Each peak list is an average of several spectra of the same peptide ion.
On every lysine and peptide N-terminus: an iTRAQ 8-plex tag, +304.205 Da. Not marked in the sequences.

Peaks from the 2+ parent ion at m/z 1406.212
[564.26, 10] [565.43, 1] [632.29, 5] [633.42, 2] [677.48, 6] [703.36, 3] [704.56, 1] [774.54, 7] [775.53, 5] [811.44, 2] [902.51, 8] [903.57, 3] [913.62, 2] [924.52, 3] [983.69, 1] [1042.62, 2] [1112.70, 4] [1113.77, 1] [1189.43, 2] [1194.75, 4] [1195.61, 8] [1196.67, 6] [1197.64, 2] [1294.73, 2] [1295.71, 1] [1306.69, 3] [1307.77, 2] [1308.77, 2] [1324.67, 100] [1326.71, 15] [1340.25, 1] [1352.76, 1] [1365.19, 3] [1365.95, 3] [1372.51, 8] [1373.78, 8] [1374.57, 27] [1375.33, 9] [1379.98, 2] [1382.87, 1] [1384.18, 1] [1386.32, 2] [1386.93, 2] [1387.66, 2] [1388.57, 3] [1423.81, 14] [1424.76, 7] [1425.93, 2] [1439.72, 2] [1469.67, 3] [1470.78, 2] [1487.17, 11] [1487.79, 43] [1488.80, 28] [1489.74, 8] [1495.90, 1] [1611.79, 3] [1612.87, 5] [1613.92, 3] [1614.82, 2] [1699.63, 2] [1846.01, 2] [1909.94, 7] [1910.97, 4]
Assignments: 1042.62 is y8, 1324.67 is y11 +PGQ, 1909.94 is y16, 564.26 is b3 +SGD, 677.48 is b4 +L, 774.54 is b5 +P, 902.51 is b6 +Q, 1112.70 is b8 +PI, 1372.51 is b10 +M[+15.9949]L, 1487.79 is b11 +D, 1306.69 is y11-H2O, 1469.67 is b11-H2O, 565.43 is b3 isotope, 903.57 is b6 isotope, 1113.77 is b8 isotope, 1488.80 is b11 isotope, 1910.97 is y16 isotope
Possible identities:
- SGDLPQPIM[+15.9949]LDPGQEFTFTIER 90%
Formula: C118[13C]7H195N30[15N]O40S
Calculated monoisotopic mass: 2810.4104 Da
Share of listed intensity explained: 55%
From protein: Plastidial pyruvate kinase 2 (PKP2, Q9FLW9)
Residues: 183-204
Taxon: Arabidopsis thaliana
Residues whose order the peaks leave open: S1-D3, P7-I8, M9-L10, P12-Q14, E15-R22

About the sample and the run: Organism of origin: Arabidopsis thaliana. Fragmented using CID. Fragments were measured at unit resolution, so match them within 0.5 m/z.